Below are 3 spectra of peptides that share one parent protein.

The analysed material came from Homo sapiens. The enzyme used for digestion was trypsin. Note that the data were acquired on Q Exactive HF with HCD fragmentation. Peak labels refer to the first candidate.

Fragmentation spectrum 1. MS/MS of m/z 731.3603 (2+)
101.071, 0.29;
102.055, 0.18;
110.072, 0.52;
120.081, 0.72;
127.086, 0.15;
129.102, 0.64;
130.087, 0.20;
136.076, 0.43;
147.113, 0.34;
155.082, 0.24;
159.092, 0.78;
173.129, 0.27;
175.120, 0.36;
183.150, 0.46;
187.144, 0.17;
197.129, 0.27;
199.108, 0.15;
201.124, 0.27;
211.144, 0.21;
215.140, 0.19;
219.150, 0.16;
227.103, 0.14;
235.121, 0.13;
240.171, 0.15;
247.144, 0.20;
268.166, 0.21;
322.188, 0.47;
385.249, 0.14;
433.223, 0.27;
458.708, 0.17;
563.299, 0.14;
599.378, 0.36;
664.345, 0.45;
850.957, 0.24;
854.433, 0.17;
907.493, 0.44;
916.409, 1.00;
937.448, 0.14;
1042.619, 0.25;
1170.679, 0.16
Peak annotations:
175.120,y1
322.188,y2
916.409,y7
458.708,y7^2+
247.144,b2
433.223,b3
219.150,a2
110.072,H immonium
120.081,F immonium
159.092,W immonium
Potential peptides:
1. VFWLPHNMDFR [near certain, 99%]

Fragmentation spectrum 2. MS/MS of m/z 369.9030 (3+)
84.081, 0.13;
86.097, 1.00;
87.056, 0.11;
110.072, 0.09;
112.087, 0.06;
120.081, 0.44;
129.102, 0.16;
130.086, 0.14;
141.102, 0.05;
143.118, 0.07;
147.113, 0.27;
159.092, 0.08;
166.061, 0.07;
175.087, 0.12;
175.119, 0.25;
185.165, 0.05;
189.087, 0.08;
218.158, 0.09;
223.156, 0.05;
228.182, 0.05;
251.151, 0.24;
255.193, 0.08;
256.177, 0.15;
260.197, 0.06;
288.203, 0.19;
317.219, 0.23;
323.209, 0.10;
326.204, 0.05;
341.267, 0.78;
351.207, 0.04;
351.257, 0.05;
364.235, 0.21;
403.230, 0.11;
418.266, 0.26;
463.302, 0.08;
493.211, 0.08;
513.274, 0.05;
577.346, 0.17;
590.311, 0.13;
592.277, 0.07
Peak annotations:
147.113,y1
260.197,y2
317.219,y3
418.266,y4
251.151,b2
364.235,b3
463.302,b4
577.346,b5
129.102,y1-18
130.086,y1-17
223.156,a2
84.081,K-17 immonium
86.097,L/I immonium
87.056,N immonium
110.072,H immonium
Potential peptides:
1. IHLVNLTGLK [near certain, 99%]

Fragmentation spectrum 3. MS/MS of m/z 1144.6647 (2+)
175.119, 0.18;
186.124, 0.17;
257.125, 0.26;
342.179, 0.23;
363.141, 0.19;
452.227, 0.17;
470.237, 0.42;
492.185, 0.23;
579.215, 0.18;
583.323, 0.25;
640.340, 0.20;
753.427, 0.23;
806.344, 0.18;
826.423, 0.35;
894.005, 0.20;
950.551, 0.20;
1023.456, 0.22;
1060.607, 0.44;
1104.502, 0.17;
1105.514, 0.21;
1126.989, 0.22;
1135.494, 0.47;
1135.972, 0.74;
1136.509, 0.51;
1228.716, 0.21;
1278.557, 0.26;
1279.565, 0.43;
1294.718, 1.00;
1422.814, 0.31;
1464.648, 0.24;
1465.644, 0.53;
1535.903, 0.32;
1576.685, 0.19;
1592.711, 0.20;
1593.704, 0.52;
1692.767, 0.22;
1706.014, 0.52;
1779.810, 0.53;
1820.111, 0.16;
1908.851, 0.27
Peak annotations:
1060.607,y9
1294.718,y11
1422.814,y12
1535.903,y13
1706.014,y15
342.179,b3
470.237,b4
583.323,b5
640.340,b6
753.427,b7
1228.716,b11
894.005,b16^2+
950.551,b17^2+
452.227,b4-18
186.124,a2
Potential peptides:
1. NVQQIGILKPHPAYVQLLEK [near certain, 99%]

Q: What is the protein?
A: DNA-directed RNA polymerase, mitochondrial (POLRMT, O00411).

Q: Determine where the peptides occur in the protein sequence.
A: NVQQIGILKPHPAYVQLLEK (614-633), VFWLPHNMDFR (793-803), IHLVNLTGLK (843-852).

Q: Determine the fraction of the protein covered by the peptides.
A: 41 of the 1230 residues, or 3%.